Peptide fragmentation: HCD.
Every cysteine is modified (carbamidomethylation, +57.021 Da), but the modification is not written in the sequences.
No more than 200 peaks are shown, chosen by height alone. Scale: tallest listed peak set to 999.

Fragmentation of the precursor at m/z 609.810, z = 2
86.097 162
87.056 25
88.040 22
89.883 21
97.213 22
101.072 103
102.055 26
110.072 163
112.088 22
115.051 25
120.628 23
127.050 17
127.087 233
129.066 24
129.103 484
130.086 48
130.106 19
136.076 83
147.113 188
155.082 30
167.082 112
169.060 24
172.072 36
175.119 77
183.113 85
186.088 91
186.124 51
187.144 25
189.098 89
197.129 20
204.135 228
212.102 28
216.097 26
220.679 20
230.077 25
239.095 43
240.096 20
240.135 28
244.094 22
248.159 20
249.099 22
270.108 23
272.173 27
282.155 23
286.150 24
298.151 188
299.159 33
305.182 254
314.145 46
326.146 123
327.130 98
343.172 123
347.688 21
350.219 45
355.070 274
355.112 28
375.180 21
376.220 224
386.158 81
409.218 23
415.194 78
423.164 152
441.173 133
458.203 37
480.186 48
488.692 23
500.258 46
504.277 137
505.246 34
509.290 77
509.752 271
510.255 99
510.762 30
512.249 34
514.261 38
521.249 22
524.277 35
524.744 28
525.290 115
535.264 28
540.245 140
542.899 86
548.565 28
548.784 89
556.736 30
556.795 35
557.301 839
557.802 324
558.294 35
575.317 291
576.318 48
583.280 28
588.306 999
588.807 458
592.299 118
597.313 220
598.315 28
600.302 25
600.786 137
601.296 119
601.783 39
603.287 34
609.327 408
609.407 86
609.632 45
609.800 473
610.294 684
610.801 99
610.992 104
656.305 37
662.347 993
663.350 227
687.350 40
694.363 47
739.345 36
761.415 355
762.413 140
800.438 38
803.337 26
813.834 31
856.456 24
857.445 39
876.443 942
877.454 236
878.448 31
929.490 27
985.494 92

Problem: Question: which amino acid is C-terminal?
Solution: Residue: lysine (K).

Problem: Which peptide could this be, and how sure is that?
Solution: GGGK[Carbamyl]DVSAQATGK (high, 85%); [Carbamyl]-GGGKDVSAQATGK (very low, 15%)

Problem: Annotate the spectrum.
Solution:
87.06	a2
88.04	immonium D
101.07	immonium Q
115.05	b2
129.10	y1-H2O
130.09	y1-NH3
130.11	y1-H2O 13C
147.11	y1
172.07	b3
186.12	y2-H2O
204.14	y2
286.15	GGK[Carbamyl] internal
305.18	y3
314.15	b7-NH3^2+
326.15	b4-NH3
343.17	b4
376.22	y4
441.17	b5-NH3
458.20	b5
504.28	y5
524.28	y10^2+
540.25	b6-NH3
557.30	y6-H2O
558.29	y6-NH3
575.32	y6
576.32	y6 13C
601.30	precursor-NH3^2+
662.35	y7
663.35	y7 13C
761.42	y8
762.41	y8 13C
876.44	y9
877.45	y9 13C

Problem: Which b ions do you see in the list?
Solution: b2, b3, b4 and b5.